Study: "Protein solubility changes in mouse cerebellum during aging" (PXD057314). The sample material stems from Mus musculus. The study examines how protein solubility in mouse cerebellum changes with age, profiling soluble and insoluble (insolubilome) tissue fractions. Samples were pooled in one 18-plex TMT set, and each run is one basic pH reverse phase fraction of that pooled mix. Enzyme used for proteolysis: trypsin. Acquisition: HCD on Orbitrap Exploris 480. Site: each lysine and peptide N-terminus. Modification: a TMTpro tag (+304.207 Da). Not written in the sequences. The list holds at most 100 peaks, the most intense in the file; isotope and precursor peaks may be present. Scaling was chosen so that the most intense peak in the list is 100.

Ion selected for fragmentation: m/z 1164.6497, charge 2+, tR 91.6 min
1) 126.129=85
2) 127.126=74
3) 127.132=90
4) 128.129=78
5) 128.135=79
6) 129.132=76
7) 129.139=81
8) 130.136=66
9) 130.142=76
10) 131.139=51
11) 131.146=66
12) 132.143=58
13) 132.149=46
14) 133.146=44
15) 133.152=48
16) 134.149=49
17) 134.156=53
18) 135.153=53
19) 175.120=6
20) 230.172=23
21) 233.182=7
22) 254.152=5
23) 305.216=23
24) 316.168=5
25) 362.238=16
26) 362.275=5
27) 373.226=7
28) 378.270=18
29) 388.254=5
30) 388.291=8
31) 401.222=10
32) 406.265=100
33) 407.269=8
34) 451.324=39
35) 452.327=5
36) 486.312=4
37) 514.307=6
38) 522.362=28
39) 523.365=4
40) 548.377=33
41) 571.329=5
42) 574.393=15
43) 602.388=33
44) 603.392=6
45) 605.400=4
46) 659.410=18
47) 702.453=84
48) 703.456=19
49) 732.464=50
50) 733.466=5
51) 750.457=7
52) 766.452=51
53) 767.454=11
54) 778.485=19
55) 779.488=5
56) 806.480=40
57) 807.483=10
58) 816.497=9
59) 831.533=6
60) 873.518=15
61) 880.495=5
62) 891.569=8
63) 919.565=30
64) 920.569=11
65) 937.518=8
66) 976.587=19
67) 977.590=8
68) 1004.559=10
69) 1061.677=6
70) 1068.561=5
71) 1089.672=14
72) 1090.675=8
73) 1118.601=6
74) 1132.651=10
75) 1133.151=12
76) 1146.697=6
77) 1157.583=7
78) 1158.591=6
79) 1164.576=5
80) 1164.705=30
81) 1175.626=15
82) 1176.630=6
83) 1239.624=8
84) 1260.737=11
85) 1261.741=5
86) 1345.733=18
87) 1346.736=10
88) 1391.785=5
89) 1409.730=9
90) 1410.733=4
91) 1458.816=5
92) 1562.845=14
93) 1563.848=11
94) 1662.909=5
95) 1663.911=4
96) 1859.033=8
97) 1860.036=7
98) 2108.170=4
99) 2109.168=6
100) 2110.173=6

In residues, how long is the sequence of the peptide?
It contains 17 residues.

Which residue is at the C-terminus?
Lysine, K.

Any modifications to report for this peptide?
Reportable modification: yes; oxidation on M15.

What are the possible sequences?
1) TPVGFIGLGNMGNPM[Oxidation]AK: high

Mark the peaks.
| m/z | ion |
|---|---|
| 451.324 | y_1 +K |
| 522.362 | y_2 +A |
| 766.452 | y_4 +PM[Oxidation] |
| 880.495 | y_5 +N |
| 937.518 | y_6 +G |
| 1068.561 | y_7 +M |
| 1239.624 | y_9 +GN |
| 1409.730 | y_11 +GL |
| 406.265 | b_1 +T |
| 602.388 | b_3 +PV |
| 659.410 | b_4 +G |
| 806.480 | b_5 +F |
| 919.565 | b_6 +I |
| 976.587 | b_7 +G |
| 1089.672 | b_8 +L |
| 1146.697 | b_9 +G |
| 1260.737 | b_10 +N |
| 1391.785 | b_11 +M |
| 1562.845 | b_13 +GN |
| 605.400 | y_3-CH4SO |
| 702.453 | y_4-CH4SO |
| 816.497 | y_5-CH4SO |
| 873.518 | y_6-CH4SO |
| 1004.559 | y_7-CH4SO |
| 1118.601 | y_8-CH4SO |
| 1175.626 | y_9-CH4SO |
| 1345.733 | y_11-CH4SO |
| 1458.816 | y_12-CH4SO |
| 1662.909 | y_14-CH4SO |
| 1859.033 | y_16-CH4SO |
| 378.270 | a_1 |
| 574.393 | a_3 |
| 778.485 | a_5 |
| 891.569 | a_6 |
| 1061.677 | a_8 |
| 1132.651 | p-CH4SO++ |
| 254.152 | PVG internal |
| 401.222 | PVGF internal |
| 514.307 | PVGFI internal |
| 571.329 | PVGFIG internal |
| 305.216 | cleaved tag |
| 126.129 | reporter |
| 127.126 | reporter |
| 127.132 | reporter |
| 128.129 | reporter |
| 128.135 | reporter |
| 129.132 | reporter |
| 129.139 | reporter |
| 130.136 | reporter |
| 130.142 | reporter |
| 131.139 | reporter |
| 131.146 | reporter |
| 132.143 | reporter |
| 132.149 | reporter |
| 133.146 | reporter |
| 133.152 | reporter |
| 134.149 | reporter |
| 134.156 | reporter |
| 135.153 | reporter |
| 407.269 | b_1 13C |
| 452.327 | y_1 13C |
| 523.365 | y_2 13C |
| 603.392 | b_3 13C |
| 703.456 | y_4-CH4SO 13C |
| 767.454 | y_4 13C |
| 779.488 | a_5 13C |
| 807.483 | b_5 13C |
| 920.569 | b_6 13C |
| 977.590 | b_7 13C |
| 1090.675 | b_8 13C |
| 1133.151 | p-CH4SO++ 13C |
| 1176.630 | y_9-CH4SO 13C |
| 1261.741 | b_10 13C |
| 1346.736 | y_11-CH4SO 13C |
| 1410.733 | y_11 13C |
| 1563.848 | b_13 13C |
| 1663.911 | y_14-CH4SO 13C |
| 1860.036 | y_16-CH4SO 13C |

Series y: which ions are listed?
y1, y2, y4, y5, y6, y7, y9 and y11.

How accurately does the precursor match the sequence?
Using the theoretical m/z of 1164.6386, one obtains an error of +9.5 ppm.